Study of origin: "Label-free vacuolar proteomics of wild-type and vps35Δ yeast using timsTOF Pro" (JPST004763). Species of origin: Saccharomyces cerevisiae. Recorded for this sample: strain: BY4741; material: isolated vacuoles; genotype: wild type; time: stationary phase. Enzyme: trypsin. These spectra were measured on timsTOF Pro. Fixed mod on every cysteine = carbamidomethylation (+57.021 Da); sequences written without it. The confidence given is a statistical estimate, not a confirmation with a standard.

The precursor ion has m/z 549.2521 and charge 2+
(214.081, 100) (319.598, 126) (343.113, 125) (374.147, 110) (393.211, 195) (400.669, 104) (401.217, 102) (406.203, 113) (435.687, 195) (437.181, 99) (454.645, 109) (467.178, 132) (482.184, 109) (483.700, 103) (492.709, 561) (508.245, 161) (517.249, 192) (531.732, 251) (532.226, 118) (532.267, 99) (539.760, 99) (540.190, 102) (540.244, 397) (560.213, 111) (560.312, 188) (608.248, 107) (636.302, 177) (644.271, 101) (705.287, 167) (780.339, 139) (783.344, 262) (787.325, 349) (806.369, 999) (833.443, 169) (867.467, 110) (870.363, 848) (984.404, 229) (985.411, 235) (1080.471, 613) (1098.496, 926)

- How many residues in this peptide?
  9 residues.

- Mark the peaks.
  393.211 y3; 435.687 y7(2+); 483.700 y8-H2O(2+); 492.709 y8(2+); 508.245 y4; 517.249 p-CH4SO(2+); 540.244 p-H2O(2+); 636.302 y5; 705.287 b6; 783.344 y6; 787.325 b7-NH3; 806.369 y7-CH4SO; 870.363 y7; 984.404 y8; 985.411 y8 isotope

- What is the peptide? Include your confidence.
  {"INSM(+15.99)QDVM(+15.99)K": 0.99}

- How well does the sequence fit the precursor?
  The calculated m/z equals 549.2519; accordingly, the error equals +0.3 ppm.

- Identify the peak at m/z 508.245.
  m/z 508.245 is labelled y4, which refers to the last 4 residues (DVMK), charge 1+.